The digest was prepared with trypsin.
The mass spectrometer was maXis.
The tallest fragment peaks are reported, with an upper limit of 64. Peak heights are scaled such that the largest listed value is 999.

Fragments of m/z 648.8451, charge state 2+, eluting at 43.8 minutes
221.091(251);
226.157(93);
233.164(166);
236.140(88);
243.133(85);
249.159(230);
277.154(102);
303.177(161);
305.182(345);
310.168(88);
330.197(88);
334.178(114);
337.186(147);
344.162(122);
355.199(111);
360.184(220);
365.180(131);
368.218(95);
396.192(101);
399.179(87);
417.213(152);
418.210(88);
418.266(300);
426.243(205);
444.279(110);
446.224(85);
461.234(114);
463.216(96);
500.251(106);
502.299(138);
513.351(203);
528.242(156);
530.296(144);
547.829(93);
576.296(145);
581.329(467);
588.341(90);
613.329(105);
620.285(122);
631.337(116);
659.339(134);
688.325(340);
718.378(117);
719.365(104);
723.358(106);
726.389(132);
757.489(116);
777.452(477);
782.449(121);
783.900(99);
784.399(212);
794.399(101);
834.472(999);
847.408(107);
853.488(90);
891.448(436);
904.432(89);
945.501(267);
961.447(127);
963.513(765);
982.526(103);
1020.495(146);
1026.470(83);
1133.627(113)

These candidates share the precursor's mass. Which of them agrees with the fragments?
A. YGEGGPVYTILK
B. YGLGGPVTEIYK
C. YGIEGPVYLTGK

Pick C, YGIEGPVYLTGK. Matched ions (b and y): 2 for A, 4 for B and 10 for C.

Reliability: 99%
Peaks accounted for:
834.472 → y8
963.513 → y9
777.452 → y7
581.329 → y5
305.182 → y3
418.266 → y4
945.501 → y9-H2O
221.091 → b2
417.213 → internal GPVY
530.296 → y10-NH3++
334.178 → b3
1133.627 → y11
463.216 → b4